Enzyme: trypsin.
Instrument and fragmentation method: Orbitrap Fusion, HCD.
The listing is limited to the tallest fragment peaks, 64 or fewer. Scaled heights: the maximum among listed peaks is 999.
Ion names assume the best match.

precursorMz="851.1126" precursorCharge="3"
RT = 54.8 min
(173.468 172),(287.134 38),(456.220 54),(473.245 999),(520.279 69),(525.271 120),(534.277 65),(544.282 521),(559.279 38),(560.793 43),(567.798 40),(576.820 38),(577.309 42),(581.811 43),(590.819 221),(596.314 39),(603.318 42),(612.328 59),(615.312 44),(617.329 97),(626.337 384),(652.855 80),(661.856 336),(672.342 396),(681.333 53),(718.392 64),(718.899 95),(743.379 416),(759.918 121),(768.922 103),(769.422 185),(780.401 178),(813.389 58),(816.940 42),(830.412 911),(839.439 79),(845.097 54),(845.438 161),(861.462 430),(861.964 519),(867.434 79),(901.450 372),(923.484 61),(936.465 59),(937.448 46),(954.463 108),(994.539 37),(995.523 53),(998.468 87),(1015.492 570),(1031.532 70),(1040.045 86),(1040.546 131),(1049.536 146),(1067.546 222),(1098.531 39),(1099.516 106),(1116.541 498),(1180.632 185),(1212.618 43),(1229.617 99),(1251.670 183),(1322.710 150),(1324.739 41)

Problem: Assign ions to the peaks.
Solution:
y4 473.245
y6 672.342
y7 743.379
y8 830.412
y9 901.450
y10 1015.492
y11 1116.541
y12 1229.617
y12^2 615.312
b7 681.333
b8 780.401
b9 867.434
b10 954.463
b11 1067.546
b11^2 534.277
b12 1180.632
b12^2 590.819
b13 1251.670
b13^2 626.337
b14 1322.710
b14^2 661.856
b15^2 718.392
b16^2 768.922
b18^2 861.462
b22^2 1040.045
y4-17 456.220
y8-17 813.389
y10-17 998.468
y11-18 1098.531
y11-17 1099.516
b11-18 1049.536
b11-18^2 525.271
b12-18^2 581.811
b13-18^2 617.329
b14-18^2 652.855
b16-18^2 759.918
b17-18^2 816.940
b21-18^2 995.523
b22-17^2 1031.532
a9 839.439
prec-17^3 845.438
int SAQ 287.134
b15^2 isotope 718.899
b16^2 isotope 769.422
b18^2 isotope 861.964
b22^2 isotope 1040.546

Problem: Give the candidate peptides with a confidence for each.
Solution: SAVSAQHVSSILAALTNASAQAPSNR (0.99)